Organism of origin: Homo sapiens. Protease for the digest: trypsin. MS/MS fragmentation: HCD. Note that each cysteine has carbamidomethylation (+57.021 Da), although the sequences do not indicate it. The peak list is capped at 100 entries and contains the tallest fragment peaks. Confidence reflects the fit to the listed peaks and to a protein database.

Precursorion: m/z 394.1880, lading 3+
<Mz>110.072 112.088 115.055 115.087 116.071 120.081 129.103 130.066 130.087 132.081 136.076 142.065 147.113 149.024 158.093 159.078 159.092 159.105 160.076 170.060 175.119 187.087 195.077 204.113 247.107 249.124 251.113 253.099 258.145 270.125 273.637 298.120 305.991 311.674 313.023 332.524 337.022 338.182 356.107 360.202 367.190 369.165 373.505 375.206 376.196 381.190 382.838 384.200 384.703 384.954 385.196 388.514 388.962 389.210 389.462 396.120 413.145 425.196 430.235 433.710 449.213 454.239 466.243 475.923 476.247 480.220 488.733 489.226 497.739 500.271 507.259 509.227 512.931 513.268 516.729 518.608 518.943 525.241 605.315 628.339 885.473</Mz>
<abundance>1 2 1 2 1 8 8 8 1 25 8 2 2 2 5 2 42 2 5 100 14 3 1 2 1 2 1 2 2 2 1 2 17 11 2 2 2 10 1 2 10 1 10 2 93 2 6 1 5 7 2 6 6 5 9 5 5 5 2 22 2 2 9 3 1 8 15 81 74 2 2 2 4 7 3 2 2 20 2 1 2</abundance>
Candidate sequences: {"WQDERQYR": 0.99}
Mods: none; Molecular formula: C51H73N17O16; Calculated mass: 1179.5421 Da; Mass error: +0.0 ppm; Share of listed intensity explained: 55%; Bond coverage: 7 of 7; From protein: MOB kinase activator 3C (MOB3C, Q70IA8); Protein positions: 100-107; Taxon: Homo sapiens
Peaks accounted for: {"imm(R-17)": 112.09, "imm(Y)": 136.08, "y1-17": 158.09, "imm(W)": 159.09, "y1": 175.12, "b2-17": 298.12, "y4^2": 311.67, "y2": 338.18, "y5-18^2": 367.19, "y5^2": 376.20, "precursor-17^3": 388.51, "b3-17": 413.15, "y6-17^2": 425.20, "y6^2": 433.71, "y3-17": 449.21, "y3": 466.24, "y7-18^2": 488.73, "y7-17^2": 489.23, "y7^2": 497.74, "y4-17": 605.32}